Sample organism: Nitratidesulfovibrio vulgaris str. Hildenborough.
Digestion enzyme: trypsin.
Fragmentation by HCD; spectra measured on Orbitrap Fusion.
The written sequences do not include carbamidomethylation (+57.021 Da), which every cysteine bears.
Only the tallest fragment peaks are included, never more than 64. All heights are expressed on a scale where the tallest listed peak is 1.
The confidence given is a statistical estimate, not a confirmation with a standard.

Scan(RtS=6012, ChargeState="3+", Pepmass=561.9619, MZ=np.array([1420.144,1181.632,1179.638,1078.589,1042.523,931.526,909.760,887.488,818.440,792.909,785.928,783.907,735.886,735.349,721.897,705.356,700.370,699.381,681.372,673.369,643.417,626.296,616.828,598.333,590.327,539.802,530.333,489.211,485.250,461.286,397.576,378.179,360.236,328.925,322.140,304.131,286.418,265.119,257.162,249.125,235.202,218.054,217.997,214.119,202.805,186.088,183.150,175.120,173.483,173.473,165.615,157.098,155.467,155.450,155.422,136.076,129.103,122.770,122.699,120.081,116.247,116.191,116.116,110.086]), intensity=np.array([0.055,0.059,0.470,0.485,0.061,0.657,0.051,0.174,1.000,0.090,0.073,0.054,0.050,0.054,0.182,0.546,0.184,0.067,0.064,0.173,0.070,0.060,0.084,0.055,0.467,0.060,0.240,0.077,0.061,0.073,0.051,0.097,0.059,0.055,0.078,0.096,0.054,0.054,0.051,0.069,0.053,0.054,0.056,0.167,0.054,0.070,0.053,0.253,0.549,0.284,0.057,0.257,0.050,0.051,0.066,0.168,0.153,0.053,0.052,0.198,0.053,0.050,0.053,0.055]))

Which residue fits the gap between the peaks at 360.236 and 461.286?
The spacing comes out at 101.050. That corresponds to threonine (T), residue mass 101.048.

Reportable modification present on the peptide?
No, there is none to report.

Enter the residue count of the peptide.
It has 16 residues.

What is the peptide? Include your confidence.
VGGAGYTFILDETGKR
Match confidence: almost certain

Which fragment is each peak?
175.120 y1; 360.236 y3; 461.286 y4; 590.327 y5; 705.356 y6; 818.440 y7; 931.526 y8; 1078.589 y9; 539.802 y9²⁺; 1179.638 y10; 700.370 y12²⁺; 735.886 y13²⁺; 792.909 y15²⁺; 157.098 b2; 214.119 b3; 783.907 y15-H2O²⁺; 735.349 b8-H2O; 129.103 a2; 186.088 GGA internal; 249.125 TF internal; 265.119 YT internal; 304.131 GYT-H2O internal; 322.140 GYT internal; 120.081 immonium F; 136.076 immonium Y

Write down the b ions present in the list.
b2 and b3.

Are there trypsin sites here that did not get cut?
1, after K15.

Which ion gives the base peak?
At m/z 818.440: y7, corresponding to the last 7 residues (LDETGKR), charge 1+.